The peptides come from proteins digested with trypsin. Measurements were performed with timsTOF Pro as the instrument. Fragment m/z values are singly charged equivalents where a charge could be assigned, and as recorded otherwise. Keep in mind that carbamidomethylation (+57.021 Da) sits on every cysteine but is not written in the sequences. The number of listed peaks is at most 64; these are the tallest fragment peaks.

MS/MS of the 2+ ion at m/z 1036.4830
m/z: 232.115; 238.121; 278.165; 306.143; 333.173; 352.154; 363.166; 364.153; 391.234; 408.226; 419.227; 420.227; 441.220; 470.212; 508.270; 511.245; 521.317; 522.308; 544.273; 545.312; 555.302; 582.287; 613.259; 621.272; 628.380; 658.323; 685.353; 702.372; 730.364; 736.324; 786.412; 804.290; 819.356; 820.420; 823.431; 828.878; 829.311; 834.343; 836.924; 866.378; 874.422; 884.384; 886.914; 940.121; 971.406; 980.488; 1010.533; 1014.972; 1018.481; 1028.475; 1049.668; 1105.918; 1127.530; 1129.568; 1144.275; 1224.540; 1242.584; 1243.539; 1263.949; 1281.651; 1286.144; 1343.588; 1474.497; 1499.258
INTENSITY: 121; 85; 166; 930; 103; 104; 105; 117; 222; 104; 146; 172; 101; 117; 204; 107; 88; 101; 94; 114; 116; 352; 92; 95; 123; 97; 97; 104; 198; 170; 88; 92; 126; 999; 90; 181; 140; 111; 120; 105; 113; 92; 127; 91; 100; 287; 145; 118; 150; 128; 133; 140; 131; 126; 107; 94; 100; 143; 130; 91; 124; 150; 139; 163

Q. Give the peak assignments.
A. 408.226 y3 +FNK | 521.317 y4 +L | 820.420 y7 +PDS | 1127.530 y9 +FC | 1343.588 y11 +TD | 306.143 b3 +AAY | 419.227 b4 +I | 582.287 b5 +Y | 1224.540 y10-H2O | 613.259 y10-NH3^2 | 391.234 a4

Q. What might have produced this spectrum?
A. AAYIYFTDFCPDSLFNK, 99%